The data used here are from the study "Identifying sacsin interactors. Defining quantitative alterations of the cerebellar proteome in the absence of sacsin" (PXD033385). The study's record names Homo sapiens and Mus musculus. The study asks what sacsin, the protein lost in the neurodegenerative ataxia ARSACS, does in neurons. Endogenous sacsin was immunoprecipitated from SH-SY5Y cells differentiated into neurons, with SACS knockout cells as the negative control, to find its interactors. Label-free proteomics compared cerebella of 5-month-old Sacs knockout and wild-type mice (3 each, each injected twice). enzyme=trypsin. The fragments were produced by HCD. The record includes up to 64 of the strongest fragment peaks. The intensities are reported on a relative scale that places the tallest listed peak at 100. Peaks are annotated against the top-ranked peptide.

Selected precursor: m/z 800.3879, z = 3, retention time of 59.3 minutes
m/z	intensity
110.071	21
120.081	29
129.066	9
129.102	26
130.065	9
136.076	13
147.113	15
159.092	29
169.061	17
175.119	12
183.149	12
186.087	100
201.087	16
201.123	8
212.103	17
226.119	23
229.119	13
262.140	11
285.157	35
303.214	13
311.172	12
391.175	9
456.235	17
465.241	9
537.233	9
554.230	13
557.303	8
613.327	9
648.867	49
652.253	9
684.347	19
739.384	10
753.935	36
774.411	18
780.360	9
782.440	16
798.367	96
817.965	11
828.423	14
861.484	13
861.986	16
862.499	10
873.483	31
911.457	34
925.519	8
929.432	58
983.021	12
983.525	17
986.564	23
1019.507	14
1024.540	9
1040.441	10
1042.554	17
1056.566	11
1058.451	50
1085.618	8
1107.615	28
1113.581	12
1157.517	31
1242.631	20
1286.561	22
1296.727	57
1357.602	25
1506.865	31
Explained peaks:
147.113 y1 +K
262.140 y2 +D
798.367 y6
1058.451 y8 +EM
1157.517 y9 +V
1286.561 y10 +E
1357.602 y11 +A
929.432 y17^2+
613.327 b6
828.423 b9 +GSA
465.241 b10^2+ +T
1042.554 b11 +I
1113.581 b12 +A
557.303 b12^2+
1242.631 b13 +E
129.102 y1-H2O
780.360 y6-H2O
1040.441 y8-H2O
226.119 b2-NH3
911.457 b10-H2O
456.235 b10-H2O^2+
1024.540 b11-H2O
129.066 GA internal
201.087 AE internal
201.123 EV-CO internal
229.119 EV internal
537.233 PFYE internal
120.081 F immonium
136.076 Y immonium
Best hit: NKLEGAGSATIAEVEMPFYEDK, firm
Modified residues: none
Chemical formula: C105H163N25O37S
Monoisotopic mass: 2398.1362 Da
Mass error: +2.3 ppm
Matched intensity: 45%
Bonds covered: 11 of 21
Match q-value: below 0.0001
From protein: Microtubule-associated protein 2 (Map2, P20357)
Residues: 543-564
Taxon: Mus musculus
Measured neutral mass: 2398.142 Da
Probable co-eluting peptide: GQVFDQSGAPLPNVIVEVQDRK (3+), giving b2 186.087, b3 285.157, y2 303.214, y6 774.411, y7 873.483, y8 986.564, y11 1296.727, y13 1506.865